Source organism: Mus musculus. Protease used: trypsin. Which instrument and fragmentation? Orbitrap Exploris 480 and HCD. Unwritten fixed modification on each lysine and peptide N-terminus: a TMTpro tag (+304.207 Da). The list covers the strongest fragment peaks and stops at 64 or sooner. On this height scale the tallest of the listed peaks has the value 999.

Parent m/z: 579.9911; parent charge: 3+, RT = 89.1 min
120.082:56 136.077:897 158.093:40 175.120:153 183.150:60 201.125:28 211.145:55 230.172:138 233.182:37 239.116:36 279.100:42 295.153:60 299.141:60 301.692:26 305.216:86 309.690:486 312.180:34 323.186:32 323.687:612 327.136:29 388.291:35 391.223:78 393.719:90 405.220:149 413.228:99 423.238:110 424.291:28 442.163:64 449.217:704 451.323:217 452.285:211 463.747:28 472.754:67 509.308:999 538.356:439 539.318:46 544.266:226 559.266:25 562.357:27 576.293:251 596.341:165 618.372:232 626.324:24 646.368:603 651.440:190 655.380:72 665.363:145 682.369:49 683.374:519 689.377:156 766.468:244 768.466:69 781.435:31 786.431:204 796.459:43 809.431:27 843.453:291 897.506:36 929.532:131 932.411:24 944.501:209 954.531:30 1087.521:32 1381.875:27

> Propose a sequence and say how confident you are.
FGHYYDLSK, probability 0.99

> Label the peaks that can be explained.
- imm. F, 120.082
- imm. Y, 136.077
- int. LS, 201.125
- int. YD, 279.100
- int. YY-CO, 299.141
- cleaved tag, 305.216
- b3^2, 323.687
- int. YY, 327.136
- b4^2, 405.220
- a1, 424.291
- int. YYD, 442.163
- y1, 451.323
- b1, 452.285
- b2, 509.308
- y2, 538.356
- b6^2, 544.266
- a3, 618.372
- b3, 646.368
- y3, 651.440
- y4, 766.468
- a4, 781.435
- b4, 809.431
- y5, 929.532
- b6, 1087.521

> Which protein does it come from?
Elongator complex protein 4 (Elp4, Q9ER73), residues 178 to 186.

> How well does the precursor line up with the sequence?
The deviation from the calculated m/z of 579.9867 is +7.6 ppm.

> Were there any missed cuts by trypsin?
Count: 0.